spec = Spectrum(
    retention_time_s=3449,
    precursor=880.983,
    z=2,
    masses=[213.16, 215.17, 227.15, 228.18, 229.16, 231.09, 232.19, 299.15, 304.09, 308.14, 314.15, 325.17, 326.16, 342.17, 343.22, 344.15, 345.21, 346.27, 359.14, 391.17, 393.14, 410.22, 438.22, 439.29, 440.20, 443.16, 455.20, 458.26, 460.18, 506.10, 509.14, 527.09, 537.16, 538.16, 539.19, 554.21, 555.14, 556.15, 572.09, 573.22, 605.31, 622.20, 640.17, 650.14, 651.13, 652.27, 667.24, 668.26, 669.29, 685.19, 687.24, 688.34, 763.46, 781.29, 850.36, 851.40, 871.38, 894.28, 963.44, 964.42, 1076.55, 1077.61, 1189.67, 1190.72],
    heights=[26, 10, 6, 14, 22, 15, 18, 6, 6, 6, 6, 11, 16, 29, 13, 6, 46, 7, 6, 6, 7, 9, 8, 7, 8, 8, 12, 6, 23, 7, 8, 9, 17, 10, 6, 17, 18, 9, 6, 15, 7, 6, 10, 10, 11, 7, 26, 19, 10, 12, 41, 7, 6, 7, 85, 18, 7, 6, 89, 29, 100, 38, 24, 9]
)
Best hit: ETINNLLLYNIDLGR 0.99
Modifications: none | Elemental formula: C78H129N21O25 | Source protein: Ribosomal protein L11 methyltransferase (prmA, P54460) | Residues: 83-97 | Species: Bacillus subtilis | Observed mass: 1759.951 Da
Peak annotations:
* 213.16 = b2-H2O
* 231.09 = b2
* 232.19 = y2
* 326.16 = b3-H2O
* 344.15 = b3
* 345.21 = y3
* 440.20 = b4-H2O
* 443.16 = y4-NH3
* 458.26 = b4
* 460.18 = y4
* 554.21 = b5-H2O
* 555.14 = b5-NH3
* 572.09 = b5
* 573.22 = y5
* 667.24 = b6-H2O
* 685.19 = b6
* 687.24 = y6
* 688.34 = y6 iso1
* 781.29 = b7-NH3
* 850.36 = y7
* 851.40 = y7 iso1
* 963.44 = y8
* 964.42 = y8 iso1
* 1076.55 = y9
* 1077.61 = y9 iso1
* 1189.67 = y10
* 1190.72 = y10 iso1

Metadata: Sample source (organism): Bacillus subtilis subsp. subtilis NCIB 3610 = ATCC 6051 = DSM 10. Conditions of this sample: strain: NCIB 3610; material: pellicle biofilm cells; time: 28 h. Digestion of the proteins employed trypsin. Note that fragmentation was by HCD. Fragment masses are of low resolution, good to about 0.5 m/z.